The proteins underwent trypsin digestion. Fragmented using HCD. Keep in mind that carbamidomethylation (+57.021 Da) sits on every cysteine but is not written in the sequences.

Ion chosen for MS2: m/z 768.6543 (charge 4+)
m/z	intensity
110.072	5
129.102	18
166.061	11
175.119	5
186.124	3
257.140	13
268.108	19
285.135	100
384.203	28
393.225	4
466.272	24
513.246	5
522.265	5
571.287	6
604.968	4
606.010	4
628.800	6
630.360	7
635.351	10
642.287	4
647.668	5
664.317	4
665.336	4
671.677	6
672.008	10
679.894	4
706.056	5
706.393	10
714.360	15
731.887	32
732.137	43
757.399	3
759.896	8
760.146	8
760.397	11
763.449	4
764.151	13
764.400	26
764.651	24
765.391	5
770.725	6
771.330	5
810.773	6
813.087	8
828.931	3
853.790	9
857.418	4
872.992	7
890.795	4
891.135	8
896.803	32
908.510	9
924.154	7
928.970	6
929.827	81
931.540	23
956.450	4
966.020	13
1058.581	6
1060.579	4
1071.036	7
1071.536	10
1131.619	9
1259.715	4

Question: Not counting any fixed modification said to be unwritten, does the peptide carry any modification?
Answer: Negative.

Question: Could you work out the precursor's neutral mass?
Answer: 3070.588 Da [(m/z − 1.00728) × 4].

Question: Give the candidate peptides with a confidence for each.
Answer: FHVEEEGKGKDASGNKVKAEPAKIEAFR
Confidence: confident, 99%

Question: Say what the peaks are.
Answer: 110.072 (imm(H)) | 175.119 (y1) | 186.124 (int. GK) | 257.140 (a2) | 285.135 (b2) | 384.203 (b3) | 393.225 (y3) | 466.272 (y8++) | 513.246 (b4) | 522.265 (y4) | 571.287 (b10++) | 604.968 (b17+++) | 606.010 (y17+++) | 628.800 (b11++) | 630.360 (y11++) | 635.351 (y5) | 642.287 (b5) | 647.668 (b18+++) | 664.317 (b12++) | 679.894 (y12++) | 706.056 (y20+++) | 706.393 (y20+++ isotope) | 714.360 (b20+++) | 731.887 (y27++++) | 732.137 (y27++++ isotope) | 763.449 (y6) | 764.151 (parent-H2O++++) | 764.400 (parent-NH3++++) | 764.651 (parent-NH3++++ isotope) | 771.330 (b6) | 810.773 (y23+++) | 813.087 (b23+++) | 853.790 (y24+++) | 857.418 (b16++) | 872.992 (y16++) | 896.803 (y25+++) | 908.510 (y17++) | 929.827 (y26+++) | 931.540 (y8) | 956.450 (b8) | 966.020 (y18++) | 1058.581 (y20++) | 1060.579 (y9) | 1071.036 (b20++) | 1071.536 (b20++ isotope) | 1131.619 (y10) | 1259.715 (y11)